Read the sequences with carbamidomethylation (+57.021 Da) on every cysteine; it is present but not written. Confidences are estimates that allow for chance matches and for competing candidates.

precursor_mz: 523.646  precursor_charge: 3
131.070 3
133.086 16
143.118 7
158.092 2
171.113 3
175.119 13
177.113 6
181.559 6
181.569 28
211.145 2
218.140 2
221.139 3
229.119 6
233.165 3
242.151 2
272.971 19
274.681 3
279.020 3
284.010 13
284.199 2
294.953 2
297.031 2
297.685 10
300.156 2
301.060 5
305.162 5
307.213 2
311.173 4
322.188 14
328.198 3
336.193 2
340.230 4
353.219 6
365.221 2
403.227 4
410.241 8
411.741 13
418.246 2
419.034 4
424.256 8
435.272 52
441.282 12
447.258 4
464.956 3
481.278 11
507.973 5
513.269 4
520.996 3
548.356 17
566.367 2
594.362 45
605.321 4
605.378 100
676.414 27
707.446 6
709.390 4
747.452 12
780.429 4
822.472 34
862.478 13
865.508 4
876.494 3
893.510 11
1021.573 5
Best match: LPVNK[Acetyl]LDAAGILFR, probability 0.98
Mods: acetylation on K5; Theoretical neutral mass: 1567.9086 Da; Share of listed intensity explained: 72%; Cleavages seen: 11 of 13; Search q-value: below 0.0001; Protein: Nucleolar pre-ribosomal-associated protein 1 (URB1, P34241); Location: 786-799; Taxon: Saccharomyces cerevisiae; Observed mass: 1567.916 Da
Ion assignments:
131.070 3 = ?
133.086 16 = ?
143.118 7 = imm(K(ac))
158.092 2 = y1-NH3
171.113 3 = internal GI
175.119 13 = y1
177.113 6 = ?
181.559 6 = ?
181.569 28 = ?
211.145 2 = b2
218.140 2 = y3^2+
221.139 3 = ?
229.119 6 = internal LD
233.165 3 = ?
242.151 2 = internal AGI
272.971 19 = ?
274.681 3 = y4^2+
279.020 3 = ?
284.010 13 = ?
284.199 2 = internal K[Acetyl]L
294.953 2 = ?
297.031 2 = ?
297.685 10 = b5^2+
300.156 2 = internal LDA
301.060 5 = ?
305.162 5 = y2-NH3
307.213 2 = ?
311.173 4 = internal PVN
322.188 14 = y2
328.198 3 = ?
336.193 2 = ?
340.230 4 = ?
353.219 6 = ?
365.221 2 = ?
403.227 4 = b7-NH3^2+
410.241 8 = ?
411.741 13 = b7^2+
418.246 2 = y3-NH3
419.034 4 = ?
424.256 8 = b4
435.272 52 = y3
441.282 12 = ?
447.258 4 = b8^2+
464.956 3 = ?
481.278 11 = internal PVNK[Acetyl]
507.973 5 = ?
513.269 4 = internal NK[Acetyl]LD
520.996 3 = ?
548.356 17 = y4
566.367 2 = a5
594.362 45 = b5
605.321 4 = ?
605.378 100 = y5
676.414 27 = y6
707.446 6 = b6
709.390 4 = internal PVNK[Acetyl]LD
747.452 12 = y7
780.429 4 = ?
822.472 34 = b7
862.478 13 = y8
865.508 4 = ?
876.494 3 = ?
893.510 11 = b8
1021.573 5 = b10

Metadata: Taxonomy: Saccharomyces cerevisiae. Experimental condition: material: cells; medium: medium lacking leucine and uracil. Cleavage enzyme: trypsin. Recorded with HCD fragmentation (instrument: Orbitrap Eclipse).